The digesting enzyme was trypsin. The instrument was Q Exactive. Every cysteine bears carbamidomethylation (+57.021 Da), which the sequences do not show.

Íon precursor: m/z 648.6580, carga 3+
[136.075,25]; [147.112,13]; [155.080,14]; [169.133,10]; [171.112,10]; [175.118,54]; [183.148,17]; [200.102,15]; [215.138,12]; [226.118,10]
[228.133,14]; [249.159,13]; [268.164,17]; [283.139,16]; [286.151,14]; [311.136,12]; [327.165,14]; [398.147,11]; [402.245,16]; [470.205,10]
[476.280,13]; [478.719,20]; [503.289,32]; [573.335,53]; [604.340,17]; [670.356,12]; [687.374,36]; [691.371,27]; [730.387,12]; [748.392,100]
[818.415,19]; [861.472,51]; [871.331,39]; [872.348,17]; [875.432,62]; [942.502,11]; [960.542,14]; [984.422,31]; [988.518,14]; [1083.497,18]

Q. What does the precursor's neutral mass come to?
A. 1942.952 Da [(m/z − 1.00728) × 3].

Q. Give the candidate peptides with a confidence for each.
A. LNDMMHELVLGSTTVQR - 99%

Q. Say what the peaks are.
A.
- internal LG, 171.112
- y1, 175.118
- b2, 228.133
- y2-NH3, 286.151
- internal MHE, 398.147
- y3, 402.245
- y4, 503.289
- y5, 604.340
- y6, 691.371
- y7-H2O, 730.387
- y7, 748.392
- y8, 861.472
- y9, 960.542
- b8, 984.422
- b9, 1083.497
Probable co-eluting peptide: IYGPQGAAAQLGMNPSTLR (3+, m/z 649.00): y4 476.280, y5 573.335, y6 687.374, y7 818.415, y8 875.432, y9 988.518